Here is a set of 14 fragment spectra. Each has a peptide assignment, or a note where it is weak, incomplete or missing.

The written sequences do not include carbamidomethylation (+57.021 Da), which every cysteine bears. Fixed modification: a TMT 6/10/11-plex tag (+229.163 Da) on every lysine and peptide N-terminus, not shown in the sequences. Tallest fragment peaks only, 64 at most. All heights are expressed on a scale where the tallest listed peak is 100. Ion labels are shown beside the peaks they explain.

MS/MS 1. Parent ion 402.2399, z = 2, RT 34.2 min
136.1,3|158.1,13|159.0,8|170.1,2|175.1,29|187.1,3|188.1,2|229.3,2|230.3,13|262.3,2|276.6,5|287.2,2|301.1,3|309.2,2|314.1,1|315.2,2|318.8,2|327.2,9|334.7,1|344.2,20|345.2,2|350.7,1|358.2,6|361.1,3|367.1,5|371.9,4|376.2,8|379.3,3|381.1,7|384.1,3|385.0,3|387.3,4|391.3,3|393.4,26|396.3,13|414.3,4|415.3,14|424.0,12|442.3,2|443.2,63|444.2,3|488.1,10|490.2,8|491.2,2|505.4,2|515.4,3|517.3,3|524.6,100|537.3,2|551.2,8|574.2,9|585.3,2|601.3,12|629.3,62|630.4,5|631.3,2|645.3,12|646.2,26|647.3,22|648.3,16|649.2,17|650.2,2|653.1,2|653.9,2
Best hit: unknown

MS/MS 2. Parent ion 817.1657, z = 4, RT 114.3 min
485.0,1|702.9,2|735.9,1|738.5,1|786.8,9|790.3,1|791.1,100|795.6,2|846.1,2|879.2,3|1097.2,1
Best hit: unidentified

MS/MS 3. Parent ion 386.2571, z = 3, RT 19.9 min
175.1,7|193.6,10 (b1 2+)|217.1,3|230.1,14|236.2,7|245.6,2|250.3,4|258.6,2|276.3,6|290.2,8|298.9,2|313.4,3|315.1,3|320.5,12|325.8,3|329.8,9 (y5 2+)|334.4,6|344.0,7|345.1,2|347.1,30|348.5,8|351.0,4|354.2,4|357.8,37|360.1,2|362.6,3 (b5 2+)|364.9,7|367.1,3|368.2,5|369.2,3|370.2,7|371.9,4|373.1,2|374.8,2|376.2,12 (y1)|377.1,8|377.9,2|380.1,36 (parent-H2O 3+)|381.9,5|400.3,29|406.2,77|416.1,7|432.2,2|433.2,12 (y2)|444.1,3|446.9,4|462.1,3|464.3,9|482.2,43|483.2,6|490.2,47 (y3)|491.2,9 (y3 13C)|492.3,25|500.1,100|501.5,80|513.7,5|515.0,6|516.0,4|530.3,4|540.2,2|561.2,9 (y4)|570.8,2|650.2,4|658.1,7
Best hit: RLPAGGK
Conf.: 70%

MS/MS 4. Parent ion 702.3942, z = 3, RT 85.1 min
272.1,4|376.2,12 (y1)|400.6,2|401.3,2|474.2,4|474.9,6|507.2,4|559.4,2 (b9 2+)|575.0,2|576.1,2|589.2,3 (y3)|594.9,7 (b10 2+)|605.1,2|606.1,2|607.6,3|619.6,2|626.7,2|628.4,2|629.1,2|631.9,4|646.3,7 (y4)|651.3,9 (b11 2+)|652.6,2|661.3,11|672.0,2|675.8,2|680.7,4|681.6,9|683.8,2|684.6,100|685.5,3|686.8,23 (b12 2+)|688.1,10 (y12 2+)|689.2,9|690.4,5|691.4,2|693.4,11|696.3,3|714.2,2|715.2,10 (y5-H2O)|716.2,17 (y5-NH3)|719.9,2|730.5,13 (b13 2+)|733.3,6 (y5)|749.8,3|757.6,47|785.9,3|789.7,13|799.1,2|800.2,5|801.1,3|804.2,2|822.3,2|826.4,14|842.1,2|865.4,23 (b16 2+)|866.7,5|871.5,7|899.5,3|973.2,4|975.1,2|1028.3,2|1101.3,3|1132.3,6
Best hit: AEVMADTAVALASGNVK
Conf.: 90%
Formula: C85[13C]8H159N21[15N]2O29S | Monoisotopic mass: 2104.1604 Da | Residues whose order the peaks leave open: A1-A5, D6-V9, N15-V16

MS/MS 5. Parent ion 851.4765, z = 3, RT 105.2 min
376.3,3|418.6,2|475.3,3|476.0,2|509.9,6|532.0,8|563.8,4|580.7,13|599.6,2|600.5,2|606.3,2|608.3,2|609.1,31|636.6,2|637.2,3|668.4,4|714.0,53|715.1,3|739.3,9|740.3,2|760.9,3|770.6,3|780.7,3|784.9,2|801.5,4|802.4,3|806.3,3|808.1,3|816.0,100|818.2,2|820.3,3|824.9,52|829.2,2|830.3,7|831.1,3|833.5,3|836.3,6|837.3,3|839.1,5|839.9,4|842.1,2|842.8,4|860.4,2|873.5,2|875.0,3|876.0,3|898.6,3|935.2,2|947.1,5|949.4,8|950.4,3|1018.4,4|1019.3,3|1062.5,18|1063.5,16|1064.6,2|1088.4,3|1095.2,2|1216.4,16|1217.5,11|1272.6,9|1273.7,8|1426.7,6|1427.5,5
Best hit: no confident match

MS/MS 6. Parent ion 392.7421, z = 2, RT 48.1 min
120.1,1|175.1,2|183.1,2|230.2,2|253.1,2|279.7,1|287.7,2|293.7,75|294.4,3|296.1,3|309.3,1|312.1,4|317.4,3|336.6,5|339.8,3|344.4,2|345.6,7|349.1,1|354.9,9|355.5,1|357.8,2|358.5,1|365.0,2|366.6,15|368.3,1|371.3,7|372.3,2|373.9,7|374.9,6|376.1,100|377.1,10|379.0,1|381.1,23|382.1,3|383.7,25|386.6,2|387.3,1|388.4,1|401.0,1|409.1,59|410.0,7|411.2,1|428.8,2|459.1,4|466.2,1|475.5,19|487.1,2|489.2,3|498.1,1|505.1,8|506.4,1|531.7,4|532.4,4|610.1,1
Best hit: unidentified

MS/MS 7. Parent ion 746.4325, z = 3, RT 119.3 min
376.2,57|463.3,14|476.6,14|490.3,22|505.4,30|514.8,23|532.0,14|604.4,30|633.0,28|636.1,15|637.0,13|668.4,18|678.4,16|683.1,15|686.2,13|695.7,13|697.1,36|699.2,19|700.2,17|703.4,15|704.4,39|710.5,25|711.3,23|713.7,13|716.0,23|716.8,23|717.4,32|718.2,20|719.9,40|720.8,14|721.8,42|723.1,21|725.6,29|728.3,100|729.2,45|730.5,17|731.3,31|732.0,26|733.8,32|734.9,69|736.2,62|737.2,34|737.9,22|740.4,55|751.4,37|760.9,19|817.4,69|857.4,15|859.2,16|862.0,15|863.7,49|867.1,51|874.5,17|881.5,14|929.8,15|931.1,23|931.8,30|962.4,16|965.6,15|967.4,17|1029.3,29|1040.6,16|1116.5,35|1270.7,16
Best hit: no reliable match

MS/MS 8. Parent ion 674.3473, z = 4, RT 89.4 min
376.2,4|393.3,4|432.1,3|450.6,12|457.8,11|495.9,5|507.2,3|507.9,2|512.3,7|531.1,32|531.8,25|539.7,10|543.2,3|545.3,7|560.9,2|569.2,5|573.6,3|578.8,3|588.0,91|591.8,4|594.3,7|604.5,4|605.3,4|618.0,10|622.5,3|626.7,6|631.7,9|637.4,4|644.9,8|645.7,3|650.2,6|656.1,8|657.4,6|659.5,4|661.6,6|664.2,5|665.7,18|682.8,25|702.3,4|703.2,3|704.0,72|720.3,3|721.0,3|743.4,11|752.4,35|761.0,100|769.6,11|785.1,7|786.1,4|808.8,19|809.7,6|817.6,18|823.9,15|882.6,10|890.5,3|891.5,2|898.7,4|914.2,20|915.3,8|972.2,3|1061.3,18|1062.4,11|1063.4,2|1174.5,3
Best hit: no peptide assigned

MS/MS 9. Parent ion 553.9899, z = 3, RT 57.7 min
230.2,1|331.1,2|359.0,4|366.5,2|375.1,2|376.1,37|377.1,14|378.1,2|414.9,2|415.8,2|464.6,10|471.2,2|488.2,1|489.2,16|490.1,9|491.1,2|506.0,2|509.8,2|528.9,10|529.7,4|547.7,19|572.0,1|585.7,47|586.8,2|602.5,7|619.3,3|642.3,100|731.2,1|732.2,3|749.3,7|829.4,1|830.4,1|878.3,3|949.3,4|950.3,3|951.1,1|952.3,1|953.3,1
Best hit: no confident match

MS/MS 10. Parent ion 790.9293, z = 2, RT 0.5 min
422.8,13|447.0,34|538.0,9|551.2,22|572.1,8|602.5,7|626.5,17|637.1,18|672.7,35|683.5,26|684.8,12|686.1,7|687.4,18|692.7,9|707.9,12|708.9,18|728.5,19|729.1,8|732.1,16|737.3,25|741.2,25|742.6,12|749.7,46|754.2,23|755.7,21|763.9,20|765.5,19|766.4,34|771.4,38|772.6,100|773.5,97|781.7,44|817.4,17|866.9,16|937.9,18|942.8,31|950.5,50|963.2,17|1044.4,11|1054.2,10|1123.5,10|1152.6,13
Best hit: no confident match

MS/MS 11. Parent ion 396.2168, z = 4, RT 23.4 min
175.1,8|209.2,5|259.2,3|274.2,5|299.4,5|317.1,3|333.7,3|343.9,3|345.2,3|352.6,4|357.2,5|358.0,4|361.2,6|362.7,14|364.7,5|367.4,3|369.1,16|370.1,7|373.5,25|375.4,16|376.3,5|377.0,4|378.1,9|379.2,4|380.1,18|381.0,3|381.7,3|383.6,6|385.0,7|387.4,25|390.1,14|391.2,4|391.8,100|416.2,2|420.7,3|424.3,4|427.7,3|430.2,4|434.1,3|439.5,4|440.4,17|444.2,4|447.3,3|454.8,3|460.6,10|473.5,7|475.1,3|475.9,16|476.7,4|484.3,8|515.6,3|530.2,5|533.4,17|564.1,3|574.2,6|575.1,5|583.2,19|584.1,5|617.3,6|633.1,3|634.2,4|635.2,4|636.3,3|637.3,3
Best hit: unidentified

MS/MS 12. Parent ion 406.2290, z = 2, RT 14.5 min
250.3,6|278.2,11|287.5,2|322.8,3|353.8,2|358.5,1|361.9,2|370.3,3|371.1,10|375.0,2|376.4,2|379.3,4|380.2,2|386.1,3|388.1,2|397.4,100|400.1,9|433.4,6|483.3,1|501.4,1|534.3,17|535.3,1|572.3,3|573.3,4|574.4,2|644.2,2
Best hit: no reliable match

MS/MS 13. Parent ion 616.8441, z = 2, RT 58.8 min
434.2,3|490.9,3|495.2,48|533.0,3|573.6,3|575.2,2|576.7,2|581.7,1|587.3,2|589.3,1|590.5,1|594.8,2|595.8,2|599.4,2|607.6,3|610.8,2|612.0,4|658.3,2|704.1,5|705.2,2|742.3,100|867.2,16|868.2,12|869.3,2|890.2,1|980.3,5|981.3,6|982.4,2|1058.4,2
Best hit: no reliable match

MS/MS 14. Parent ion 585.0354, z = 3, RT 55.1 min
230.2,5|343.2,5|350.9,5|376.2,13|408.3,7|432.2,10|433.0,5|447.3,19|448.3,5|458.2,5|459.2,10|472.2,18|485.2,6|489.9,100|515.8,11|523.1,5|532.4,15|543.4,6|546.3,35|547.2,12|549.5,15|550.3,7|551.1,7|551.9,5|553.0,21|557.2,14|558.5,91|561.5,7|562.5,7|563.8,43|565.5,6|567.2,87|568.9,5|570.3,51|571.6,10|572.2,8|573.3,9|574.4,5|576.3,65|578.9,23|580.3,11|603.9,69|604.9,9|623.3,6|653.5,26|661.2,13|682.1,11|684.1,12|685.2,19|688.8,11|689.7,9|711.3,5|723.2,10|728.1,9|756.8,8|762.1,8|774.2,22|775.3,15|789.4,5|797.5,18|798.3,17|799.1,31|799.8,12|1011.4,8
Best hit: no confident match

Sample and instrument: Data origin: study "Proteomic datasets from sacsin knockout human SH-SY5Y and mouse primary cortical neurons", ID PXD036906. The sample was prepared from Mus musculus. enzyme=trypsin. Ion dissociation was performed by CID. Fragments were measured at unit resolution, so match them within 0.5 m/z.